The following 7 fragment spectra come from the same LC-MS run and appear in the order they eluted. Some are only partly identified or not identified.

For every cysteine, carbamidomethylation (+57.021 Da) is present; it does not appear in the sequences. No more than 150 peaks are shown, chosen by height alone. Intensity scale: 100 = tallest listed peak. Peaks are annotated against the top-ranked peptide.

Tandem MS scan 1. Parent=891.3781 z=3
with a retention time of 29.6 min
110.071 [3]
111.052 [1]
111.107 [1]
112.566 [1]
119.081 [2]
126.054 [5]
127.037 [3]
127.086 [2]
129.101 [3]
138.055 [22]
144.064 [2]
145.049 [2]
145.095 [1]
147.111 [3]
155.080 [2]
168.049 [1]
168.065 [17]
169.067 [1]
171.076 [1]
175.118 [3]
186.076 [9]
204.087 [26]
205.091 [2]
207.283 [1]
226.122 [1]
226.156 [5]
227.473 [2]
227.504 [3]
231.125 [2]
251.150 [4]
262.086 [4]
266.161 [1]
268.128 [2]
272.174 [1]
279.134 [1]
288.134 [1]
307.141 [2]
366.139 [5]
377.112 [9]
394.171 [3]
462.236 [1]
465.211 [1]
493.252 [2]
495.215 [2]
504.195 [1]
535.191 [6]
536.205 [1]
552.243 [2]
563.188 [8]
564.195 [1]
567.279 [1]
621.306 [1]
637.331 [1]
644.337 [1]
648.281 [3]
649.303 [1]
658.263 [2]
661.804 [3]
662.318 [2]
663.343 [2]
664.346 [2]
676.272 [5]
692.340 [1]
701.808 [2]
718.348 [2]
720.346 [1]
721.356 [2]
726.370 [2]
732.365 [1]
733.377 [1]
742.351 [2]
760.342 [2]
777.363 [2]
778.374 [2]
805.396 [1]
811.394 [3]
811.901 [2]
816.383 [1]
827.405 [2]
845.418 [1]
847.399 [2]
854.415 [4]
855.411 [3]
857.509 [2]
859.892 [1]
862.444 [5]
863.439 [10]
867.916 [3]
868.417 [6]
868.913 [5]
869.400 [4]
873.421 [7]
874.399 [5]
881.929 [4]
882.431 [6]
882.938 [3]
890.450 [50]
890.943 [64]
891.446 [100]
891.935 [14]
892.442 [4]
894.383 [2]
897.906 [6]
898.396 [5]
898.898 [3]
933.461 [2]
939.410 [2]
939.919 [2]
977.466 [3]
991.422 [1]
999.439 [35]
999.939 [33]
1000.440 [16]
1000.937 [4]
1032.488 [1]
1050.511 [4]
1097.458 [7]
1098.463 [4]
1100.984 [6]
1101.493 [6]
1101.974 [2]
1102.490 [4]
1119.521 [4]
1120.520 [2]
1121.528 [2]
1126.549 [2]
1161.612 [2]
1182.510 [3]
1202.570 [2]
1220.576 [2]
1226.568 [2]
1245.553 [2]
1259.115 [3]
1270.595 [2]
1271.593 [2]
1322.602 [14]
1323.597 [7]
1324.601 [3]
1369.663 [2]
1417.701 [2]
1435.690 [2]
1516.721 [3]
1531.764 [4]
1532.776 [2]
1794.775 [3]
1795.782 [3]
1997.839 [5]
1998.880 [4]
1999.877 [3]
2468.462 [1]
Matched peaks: 147.11 = y1 +K, 307.14 = y2 +C, 394.17 = y3 +S, 552.24 = y5 +SA, 894.38 = y8 +PNM, 1119.52 = y10 +PK, 262.09 = b2 +TC, 377.11 = b3 +D, 563.19 = b4 +W, 676.27 = b5 +L, 129.10 = y1-H2O, 658.26 = b5-H2O, 535.19 = a4, 648.28 = a5, 138.06 = HexNAc fragment, 144.06 = HexNAc fragment, 168.07 = HexNAc-2H2O, 186.08 = HexNAc-H2O, 204.09 = HexNAc, 366.14 = HexHexNAc, 897.91 = Y0²⁺, 999.44 = Y1²⁺, 1100.98 = Y2²⁺, 1794.78 = Y0, 1997.84 = Y1, 169.07 = HexNAc-2H2O isotope, 205.09 = HexNAc isotope, 564.20 = b4 isotope, 999.94 = Y1²⁺ isotope, 1000.44 = Y1²⁺ 2nd isotope, 1000.94 = Y1²⁺ 3rd isotope, 1101.49 = Y2²⁺ isotope, 1120.52 = y10 isotope, 1121.53 = y10 2nd isotope, 1795.78 = Y0 isotope
Possible peptides:
1) TCDWLPKPNMSASCK plus an N-glycan near 876 Da; its composition is open, taking the precursor as the M+1 isotope peak (90%)

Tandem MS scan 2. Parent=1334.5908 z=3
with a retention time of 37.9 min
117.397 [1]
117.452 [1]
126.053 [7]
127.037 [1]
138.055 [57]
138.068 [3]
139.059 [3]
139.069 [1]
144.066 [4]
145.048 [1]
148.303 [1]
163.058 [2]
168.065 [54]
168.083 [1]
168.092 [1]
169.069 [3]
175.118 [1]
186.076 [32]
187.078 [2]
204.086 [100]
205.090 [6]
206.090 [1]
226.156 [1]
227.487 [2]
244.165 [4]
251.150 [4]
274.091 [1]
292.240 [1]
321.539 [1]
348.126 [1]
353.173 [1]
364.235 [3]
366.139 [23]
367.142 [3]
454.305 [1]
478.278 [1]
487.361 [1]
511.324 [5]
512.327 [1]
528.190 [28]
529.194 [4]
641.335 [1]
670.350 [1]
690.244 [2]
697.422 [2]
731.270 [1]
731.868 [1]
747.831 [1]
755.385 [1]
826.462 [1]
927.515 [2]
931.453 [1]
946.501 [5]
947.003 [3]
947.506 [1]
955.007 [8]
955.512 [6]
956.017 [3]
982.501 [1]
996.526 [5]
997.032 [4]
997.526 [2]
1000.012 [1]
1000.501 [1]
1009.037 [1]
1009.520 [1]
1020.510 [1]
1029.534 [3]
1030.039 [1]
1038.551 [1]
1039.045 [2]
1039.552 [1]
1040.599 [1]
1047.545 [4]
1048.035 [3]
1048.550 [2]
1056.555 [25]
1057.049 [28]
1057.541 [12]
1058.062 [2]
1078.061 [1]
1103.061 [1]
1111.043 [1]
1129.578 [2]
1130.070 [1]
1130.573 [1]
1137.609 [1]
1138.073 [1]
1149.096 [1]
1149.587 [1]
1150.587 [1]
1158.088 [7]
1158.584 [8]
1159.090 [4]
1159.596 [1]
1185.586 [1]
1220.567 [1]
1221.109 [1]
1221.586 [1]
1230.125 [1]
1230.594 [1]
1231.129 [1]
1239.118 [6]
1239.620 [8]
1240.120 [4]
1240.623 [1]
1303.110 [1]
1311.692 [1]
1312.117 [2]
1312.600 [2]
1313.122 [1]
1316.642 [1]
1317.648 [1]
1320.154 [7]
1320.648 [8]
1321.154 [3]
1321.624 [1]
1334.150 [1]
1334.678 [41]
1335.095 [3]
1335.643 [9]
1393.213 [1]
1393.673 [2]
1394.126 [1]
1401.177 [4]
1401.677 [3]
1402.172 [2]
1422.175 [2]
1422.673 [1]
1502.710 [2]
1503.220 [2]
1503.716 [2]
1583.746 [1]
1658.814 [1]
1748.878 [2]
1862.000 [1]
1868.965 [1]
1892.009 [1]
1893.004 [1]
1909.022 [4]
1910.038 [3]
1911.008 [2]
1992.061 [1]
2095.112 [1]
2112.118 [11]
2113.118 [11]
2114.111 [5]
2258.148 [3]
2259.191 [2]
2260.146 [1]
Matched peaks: 244.17 = y2 +PK, 454.31 = y4 +PL, 511.32 = y5 +G, 697.42 = y7 +SV, 826.46 = y8 +E, 927.52 = y9 +T, 251.15 = b2 +LH, 364.24 = b3 +I, 641.34 = b5 +NY, 226.16 = y2-H2O, 138.06 = HexNAc fragment, 144.07 = HexNAc fragment, 168.07 = HexNAc-2H2O, 186.08 = HexNAc-H2O, 204.09 = HexNAc, 366.14 = HexHexNAc, 528.19 = Hex2HexNAc, 955.01 = Y0²⁺, 1056.56 = Y1²⁺, 1129.58 = Y1+Fuc²⁺, 1158.09 = Y2²⁺, 1231.13 = Y2+Fuc²⁺, 1239.12 = Y3²⁺, 1320.15 = Y4²⁺, 1401.18 = Y5²⁺, 1909.02 = Y0, 2112.12 = Y1, 2258.15 = Y1+Fuc, 139.06 = HexNAc fragment isotope, 169.07 = HexNAc-2H2O isotope, 187.08 = HexNAc-H2O isotope, 205.09 = HexNAc isotope, 367.14 = HexHexNAc isotope, 512.33 = y5 isotope, 529.19 = Hex2HexNAc isotope, 955.51 = Y0²⁺ isotope, 956.02 = Y0²⁺ 2nd isotope, 1057.05 = Y1²⁺ isotope, 1158.58 = Y2²⁺ isotope, 1159.09 = Y2²⁺ 2nd isotope, 1159.60 = Y2²⁺ 3rd isotope, 1239.62 = Y3²⁺ isotope, 1240.12 = Y3²⁺ 2nd isotope, 1240.62 = Y3²⁺ 3rd isotope, 1320.65 = Y4²⁺ isotope, 1321.15 = Y4²⁺ 2nd isotope, 1401.68 = Y5²⁺ isotope, 1402.17 = Y5²⁺ 2nd isotope, 1910.04 = Y0 isotope, 2113.12 = Y1 isotope, 2114.11 = Y1 2nd isotope
Possible peptides:
1) LHINYNN[Glycan:HexNAc4Hex7Fuc1]LTESVGPLPK (90%)
Formula: C166H269N27O85 | Protein: Lumican (LUM, Q05443) | Order taken from the database: L1-H2, N4-Y5, N6-L8, S11-V12, P14-L15, P16-K17

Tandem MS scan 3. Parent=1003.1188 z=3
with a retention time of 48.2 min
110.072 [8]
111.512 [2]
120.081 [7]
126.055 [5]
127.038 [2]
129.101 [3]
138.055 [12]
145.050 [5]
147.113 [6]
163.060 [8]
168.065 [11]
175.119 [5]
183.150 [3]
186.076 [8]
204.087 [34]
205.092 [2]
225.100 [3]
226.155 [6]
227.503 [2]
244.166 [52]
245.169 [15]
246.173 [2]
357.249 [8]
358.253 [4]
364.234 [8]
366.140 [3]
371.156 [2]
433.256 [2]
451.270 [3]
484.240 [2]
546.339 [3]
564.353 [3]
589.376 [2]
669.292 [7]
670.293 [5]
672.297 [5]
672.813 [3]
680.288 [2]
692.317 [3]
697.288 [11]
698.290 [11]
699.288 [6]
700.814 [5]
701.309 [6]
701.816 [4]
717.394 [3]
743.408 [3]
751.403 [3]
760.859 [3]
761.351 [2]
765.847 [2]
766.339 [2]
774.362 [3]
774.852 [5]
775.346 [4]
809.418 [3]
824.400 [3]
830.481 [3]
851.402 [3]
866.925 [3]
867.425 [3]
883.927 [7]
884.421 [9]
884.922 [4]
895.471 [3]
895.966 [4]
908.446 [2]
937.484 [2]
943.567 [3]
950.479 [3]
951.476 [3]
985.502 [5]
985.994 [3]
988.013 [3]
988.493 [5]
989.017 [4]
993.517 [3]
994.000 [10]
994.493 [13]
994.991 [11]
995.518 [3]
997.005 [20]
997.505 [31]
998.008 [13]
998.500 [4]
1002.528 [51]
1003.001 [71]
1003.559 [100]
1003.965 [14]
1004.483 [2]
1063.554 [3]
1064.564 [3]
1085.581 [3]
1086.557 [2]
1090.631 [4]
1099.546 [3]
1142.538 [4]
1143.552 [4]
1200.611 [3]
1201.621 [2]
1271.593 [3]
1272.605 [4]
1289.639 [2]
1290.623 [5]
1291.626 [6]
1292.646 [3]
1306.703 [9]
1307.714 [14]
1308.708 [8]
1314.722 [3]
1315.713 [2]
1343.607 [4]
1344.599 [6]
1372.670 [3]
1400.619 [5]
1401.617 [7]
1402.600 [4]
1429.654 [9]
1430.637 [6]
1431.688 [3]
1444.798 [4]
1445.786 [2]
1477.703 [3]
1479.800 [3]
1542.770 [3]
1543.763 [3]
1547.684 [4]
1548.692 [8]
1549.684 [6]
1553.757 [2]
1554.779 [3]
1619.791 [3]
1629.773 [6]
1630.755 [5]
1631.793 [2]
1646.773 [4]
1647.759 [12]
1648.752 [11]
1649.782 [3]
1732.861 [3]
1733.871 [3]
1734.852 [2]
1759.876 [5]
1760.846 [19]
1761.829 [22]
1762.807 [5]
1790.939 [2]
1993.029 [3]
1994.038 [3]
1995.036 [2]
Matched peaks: 175.12 = y1 +R, 997.51 = y8, 364.23 = b3 +LLH, 451.27 = b4 +S, 564.35 = b5 +L, 546.34 = b5-H2O, 138.06 = HexNAc fragment, 168.07 = HexNAc-2H2O, 186.08 = HexNAc-H2O, 204.09 = HexNAc, 366.14 = HexHexNAc, 895.47 = Y0²⁺, 997.01 = Y1²⁺, 1993.03 = Y1, 110.07 = imm H, 120.08 = imm F, 205.09 = HexNAc isotope, 895.97 = Y0²⁺ isotope, 998.50 = y8 isotope, 1994.04 = Y1 isotope, 1995.04 = Y1 2nd isotope
Possible peptides:
1) LLHSLGGDDYLGLFN[Glycan:HexNAc2Hex5]R isolated at M+1 (90%)
Formula: C127H200N24O59 | Protein: Prenylcysteine oxidase 1 (PCYOX1, F1N2K1) | Order taken from the database: L1-H3, G6-D8, D9-N15

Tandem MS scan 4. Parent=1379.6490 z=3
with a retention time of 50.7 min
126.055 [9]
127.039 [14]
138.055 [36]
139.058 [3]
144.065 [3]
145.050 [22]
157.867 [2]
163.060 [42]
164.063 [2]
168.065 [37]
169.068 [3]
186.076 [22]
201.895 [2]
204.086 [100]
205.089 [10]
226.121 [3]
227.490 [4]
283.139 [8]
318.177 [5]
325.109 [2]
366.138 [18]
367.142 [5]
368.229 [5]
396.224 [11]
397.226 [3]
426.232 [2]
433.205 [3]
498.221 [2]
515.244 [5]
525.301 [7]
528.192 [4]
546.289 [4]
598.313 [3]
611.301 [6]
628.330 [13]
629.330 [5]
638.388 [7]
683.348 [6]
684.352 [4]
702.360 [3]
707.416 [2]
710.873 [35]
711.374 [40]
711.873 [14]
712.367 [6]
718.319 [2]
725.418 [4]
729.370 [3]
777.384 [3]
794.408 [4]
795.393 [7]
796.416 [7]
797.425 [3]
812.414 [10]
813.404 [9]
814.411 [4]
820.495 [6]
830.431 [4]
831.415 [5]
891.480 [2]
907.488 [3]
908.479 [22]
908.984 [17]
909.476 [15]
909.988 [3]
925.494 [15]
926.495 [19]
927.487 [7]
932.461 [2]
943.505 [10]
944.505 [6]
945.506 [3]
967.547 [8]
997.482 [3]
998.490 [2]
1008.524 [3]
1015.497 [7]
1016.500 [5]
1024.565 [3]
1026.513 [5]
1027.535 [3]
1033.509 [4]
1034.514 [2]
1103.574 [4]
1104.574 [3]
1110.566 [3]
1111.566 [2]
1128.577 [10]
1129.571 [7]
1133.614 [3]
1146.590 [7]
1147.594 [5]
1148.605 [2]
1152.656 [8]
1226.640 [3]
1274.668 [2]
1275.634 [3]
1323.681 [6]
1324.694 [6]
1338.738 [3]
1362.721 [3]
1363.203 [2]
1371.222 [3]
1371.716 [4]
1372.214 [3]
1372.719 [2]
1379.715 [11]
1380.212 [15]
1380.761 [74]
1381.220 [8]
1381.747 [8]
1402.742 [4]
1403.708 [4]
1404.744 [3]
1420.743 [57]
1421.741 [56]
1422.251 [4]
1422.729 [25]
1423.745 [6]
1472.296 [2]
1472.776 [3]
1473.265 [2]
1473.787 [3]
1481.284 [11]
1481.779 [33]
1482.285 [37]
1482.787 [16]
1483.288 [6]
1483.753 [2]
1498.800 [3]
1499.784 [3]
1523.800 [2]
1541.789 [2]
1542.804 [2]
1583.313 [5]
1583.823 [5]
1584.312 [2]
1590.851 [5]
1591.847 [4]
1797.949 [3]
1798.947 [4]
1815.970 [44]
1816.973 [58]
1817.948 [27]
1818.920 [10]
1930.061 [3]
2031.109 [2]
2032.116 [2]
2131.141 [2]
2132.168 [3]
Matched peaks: none made
Possible peptides: unknown

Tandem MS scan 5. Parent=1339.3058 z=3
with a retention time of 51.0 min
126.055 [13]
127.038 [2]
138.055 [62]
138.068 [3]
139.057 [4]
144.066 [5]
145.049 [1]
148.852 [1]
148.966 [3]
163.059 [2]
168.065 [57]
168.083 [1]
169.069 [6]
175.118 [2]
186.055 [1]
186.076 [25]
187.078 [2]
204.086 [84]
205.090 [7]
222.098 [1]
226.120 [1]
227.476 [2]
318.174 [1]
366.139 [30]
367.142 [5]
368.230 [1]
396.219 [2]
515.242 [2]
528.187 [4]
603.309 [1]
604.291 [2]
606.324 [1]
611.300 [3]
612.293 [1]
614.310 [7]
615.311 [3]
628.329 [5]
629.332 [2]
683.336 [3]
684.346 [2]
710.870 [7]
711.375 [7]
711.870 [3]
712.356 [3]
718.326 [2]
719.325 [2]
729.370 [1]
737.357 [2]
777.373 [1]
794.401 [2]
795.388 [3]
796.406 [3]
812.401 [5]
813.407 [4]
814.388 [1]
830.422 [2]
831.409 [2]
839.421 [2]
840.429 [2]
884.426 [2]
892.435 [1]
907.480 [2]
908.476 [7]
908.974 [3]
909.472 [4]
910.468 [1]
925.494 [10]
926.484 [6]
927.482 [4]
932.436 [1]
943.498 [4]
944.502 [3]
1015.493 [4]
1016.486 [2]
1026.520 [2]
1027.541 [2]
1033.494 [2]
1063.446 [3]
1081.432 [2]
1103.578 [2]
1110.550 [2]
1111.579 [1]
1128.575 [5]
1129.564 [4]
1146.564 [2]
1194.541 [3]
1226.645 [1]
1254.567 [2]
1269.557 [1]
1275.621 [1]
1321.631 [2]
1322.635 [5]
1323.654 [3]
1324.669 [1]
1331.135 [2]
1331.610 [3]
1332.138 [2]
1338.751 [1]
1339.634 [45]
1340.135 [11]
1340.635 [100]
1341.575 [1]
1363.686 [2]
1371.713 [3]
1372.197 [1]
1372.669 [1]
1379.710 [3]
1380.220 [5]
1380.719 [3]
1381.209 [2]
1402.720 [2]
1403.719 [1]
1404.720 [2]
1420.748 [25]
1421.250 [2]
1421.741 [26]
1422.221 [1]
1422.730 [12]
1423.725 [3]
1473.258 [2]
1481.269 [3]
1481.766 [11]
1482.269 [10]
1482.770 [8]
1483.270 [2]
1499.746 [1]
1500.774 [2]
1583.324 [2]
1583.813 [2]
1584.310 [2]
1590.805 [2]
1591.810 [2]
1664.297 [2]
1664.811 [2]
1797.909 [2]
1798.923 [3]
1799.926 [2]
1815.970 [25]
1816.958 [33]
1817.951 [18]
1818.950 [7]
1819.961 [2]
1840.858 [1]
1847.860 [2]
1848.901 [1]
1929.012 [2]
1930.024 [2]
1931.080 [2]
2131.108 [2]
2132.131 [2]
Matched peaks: 683.34 = y6, 1026.52 = y9 +TEL, 1226.65 = y11 +SL, 1420.75 = y13 +PP, 710.87 = y13²⁺, 1815.97 = y17, 908.48 = y17²⁺, 1929.01 = y18 +I, 2131.11 = y20 +TT, 515.24 = b5, 628.33 = b6 +I, 729.37 = b7 +T, 830.42 = b8 +T, 943.50 = b9 +I, 907.48 = y8-H2O, 1402.72 = y13-H2O, 1798.92 = y17-NH3, 611.30 = b6-NH3, 712.36 = b7-NH3, 812.40 = b8-H2O, 925.49 = b9-H2O, 926.48 = b9-NH3, 1816.96 = b18-NH3, 138.06 = HexNAc fragment, 144.07 = HexNAc fragment, 168.07 = HexNAc-2H2O, 186.08 = HexNAc-H2O, 204.09 = HexNAc, 366.14 = HexHexNAc, 528.19 = Hex2HexNAc, 1379.71 = Y0²⁺, 1481.27 = Y1²⁺, 396.22 = internal IPQG, 139.06 = HexNAc fragment isotope, 169.07 = HexNAc-2H2O isotope, 187.08 = HexNAc-H2O isotope, 205.09 = HexNAc isotope, 367.14 = HexHexNAc isotope, 629.33 = b6 isotope, 711.38 = y13²⁺ isotope, 711.87 = y13²⁺ 2nd isotope, 813.41 = b8-H2O isotope, 908.97 = y17²⁺ isotope, 909.47 = y17²⁺ 2nd isotope, 927.48 = b9-NH3 isotope, 944.50 = b9 isotope, 1380.22 = Y0²⁺ isotope, 1380.72 = Y0²⁺ 2nd isotope, 1381.21 = Y0²⁺ 3rd isotope, 1403.72 = y13-H2O isotope, 1404.72 = y13-H2O 2nd isotope, 1421.74 = y13 isotope, 1799.93 = y17-NH3 isotope, 1817.95 = b18-NH3 isotope, 1818.95 = b18-NH3 2nd isotope, 1819.96 = b18-NH3 3rd isotope, 1930.02 = y18 isotope
Possible peptides:
1) IADTN[Glycan:HexNAc3Hex4]ITTIPQGLPPSLTELHLDGNK (90%)
Formula: C169H279N35O76 | Protein: Decorin (DCN, P21793) | Order taken from the database: I1-N5, P10-L13, S16-L17, T18-L20, H21-K26

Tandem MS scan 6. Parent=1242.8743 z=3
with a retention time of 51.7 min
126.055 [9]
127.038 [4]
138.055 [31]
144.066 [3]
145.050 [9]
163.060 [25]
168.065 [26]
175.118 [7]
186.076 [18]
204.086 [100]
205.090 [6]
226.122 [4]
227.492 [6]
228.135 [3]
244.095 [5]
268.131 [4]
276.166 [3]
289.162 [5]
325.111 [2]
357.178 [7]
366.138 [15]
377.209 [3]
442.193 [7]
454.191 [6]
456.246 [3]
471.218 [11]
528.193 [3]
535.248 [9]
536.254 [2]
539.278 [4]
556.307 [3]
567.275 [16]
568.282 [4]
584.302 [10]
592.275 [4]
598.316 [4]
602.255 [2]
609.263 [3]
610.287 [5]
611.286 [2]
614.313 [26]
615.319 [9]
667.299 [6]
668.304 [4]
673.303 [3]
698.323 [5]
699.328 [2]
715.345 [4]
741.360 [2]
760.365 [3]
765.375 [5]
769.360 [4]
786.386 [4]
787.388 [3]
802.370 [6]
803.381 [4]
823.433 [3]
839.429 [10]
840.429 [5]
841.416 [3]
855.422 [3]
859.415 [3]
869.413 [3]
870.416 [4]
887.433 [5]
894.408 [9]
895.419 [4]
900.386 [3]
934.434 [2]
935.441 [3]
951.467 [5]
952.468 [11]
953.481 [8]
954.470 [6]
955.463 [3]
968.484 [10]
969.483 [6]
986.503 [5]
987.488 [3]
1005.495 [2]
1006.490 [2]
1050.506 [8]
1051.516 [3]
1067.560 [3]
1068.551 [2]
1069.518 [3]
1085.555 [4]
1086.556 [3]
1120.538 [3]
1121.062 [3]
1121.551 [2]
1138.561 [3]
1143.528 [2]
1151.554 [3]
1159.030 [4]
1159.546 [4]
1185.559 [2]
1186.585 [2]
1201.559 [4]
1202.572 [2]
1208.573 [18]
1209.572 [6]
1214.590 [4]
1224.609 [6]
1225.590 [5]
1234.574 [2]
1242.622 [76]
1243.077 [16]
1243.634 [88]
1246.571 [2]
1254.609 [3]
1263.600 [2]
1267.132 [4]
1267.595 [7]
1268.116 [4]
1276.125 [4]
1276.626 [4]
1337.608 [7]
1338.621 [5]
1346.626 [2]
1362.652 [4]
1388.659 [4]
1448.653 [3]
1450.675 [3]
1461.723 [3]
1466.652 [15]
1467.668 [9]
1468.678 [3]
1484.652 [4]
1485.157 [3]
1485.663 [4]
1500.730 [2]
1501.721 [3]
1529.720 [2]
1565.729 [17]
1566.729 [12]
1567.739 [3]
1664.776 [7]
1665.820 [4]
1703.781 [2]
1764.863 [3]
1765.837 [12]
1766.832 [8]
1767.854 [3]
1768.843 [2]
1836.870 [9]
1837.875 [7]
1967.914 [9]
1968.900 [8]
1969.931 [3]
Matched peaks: none made
Possible peptides: no reliable match

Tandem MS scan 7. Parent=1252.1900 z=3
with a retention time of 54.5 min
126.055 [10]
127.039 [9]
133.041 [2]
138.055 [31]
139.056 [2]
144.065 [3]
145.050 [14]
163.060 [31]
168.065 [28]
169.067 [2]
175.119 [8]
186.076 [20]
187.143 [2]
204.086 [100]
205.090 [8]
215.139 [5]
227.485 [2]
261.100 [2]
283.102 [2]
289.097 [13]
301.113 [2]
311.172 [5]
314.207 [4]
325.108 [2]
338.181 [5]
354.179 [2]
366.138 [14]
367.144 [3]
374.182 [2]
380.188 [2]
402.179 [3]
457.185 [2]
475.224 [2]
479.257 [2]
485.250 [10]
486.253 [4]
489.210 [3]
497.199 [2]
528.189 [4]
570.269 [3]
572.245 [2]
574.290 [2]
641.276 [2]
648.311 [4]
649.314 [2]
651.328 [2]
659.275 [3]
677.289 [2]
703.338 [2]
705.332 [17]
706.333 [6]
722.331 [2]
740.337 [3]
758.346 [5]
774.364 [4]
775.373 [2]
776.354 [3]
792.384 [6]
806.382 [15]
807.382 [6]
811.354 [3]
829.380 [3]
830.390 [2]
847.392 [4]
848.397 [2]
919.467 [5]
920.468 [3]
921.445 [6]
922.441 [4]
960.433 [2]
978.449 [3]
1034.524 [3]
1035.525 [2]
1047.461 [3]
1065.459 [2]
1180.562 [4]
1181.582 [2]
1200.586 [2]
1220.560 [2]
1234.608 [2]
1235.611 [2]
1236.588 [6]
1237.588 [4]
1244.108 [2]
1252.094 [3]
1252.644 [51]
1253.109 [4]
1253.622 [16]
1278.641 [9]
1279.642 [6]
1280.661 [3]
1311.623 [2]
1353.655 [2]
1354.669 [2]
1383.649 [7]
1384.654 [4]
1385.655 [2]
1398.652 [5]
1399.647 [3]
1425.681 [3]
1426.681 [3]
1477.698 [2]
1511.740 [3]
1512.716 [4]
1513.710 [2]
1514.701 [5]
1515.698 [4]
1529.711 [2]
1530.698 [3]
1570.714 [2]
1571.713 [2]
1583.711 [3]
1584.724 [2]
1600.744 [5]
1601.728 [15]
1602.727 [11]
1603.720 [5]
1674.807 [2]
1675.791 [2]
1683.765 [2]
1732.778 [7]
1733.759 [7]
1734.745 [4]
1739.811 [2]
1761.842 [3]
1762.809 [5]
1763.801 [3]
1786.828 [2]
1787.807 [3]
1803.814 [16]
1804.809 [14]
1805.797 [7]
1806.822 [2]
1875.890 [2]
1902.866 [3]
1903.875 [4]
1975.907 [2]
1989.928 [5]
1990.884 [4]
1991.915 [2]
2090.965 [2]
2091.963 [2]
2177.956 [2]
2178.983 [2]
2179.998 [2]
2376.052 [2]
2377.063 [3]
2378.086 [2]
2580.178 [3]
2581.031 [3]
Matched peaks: none made
Possible peptides: no confident match

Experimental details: Organism: Bos taurus. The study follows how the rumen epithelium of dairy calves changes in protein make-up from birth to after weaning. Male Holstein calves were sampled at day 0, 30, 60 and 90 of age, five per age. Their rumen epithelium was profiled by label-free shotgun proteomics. Sample details: strain: Holstein; material: rumen epithelium. Protein cleavage by trypsin. Peptides were fragmented with HCD and the spectra were recorded on Q Exactive HF.